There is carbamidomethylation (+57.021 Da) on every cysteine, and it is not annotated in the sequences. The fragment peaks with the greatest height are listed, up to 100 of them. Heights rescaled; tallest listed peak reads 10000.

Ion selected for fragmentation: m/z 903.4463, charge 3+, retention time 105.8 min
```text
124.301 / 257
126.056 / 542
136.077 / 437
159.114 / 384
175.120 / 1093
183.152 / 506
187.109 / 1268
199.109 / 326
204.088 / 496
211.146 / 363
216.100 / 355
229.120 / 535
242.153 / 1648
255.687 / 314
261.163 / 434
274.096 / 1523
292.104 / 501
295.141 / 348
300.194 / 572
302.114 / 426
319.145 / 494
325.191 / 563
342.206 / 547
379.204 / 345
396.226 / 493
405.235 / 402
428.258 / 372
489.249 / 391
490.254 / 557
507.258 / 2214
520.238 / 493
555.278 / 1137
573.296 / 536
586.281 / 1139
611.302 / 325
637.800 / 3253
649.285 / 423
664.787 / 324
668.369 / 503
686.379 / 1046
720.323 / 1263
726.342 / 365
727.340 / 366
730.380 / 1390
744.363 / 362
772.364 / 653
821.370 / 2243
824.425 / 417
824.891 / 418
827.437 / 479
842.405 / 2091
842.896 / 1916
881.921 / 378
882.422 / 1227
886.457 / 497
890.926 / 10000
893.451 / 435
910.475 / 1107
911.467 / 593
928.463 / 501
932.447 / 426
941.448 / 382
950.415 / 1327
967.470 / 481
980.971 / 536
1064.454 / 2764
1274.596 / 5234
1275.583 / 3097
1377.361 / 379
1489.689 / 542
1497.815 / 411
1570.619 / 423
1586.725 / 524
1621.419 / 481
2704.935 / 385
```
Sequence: SVIQSNTPTPPPSQPLNETAEEESR - very high, 99%
Modifications: none; Elemental formula: C113H182N32O45; Theoretical neutral mass: 2707.2937 Da; Cleavages seen: 17 of 24; Protein: Echinoderm microtubule-associated protein-like 4 (EML4, Q9HC35); Order taken from the database: S1-V2, S5-T7, S13-Q14, P15-L16, E22-S24
Fragment matches: 159.114 a2, 175.120 y1, 183.152 internal-PL-CO, 187.109 b2, 199.109 internal-TP, 211.146 internal-PL, 216.100 internal-QS, 242.153 internal-IQ, 300.194 b3, 325.191 internal-PLN, 379.204 internal-PPPS, 428.258 b4, 507.258 internal-PPPSQ, 520.238 y4, 555.278 internal-PLNET, 637.800 y11^2, 649.285 y5, 720.323 y6, 730.380 b7, 821.370 y7, 827.437 b8, 842.405 y15^2, 881.921 y16-H2O^2, 882.422 y16-NH3^2, 890.926 y16^2, 910.475 b9-H2O, 932.447 y17-H2O^2, 941.448 y17^2, 950.415 y8, 980.971 y18-H2O^2, 1064.454 y9, 1274.596 y11, 1489.689 y13, 1586.725 y14

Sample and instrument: organism=Homo sapiens. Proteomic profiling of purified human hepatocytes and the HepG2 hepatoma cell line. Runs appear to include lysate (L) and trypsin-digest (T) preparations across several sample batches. Precursor fragmentation: HCD.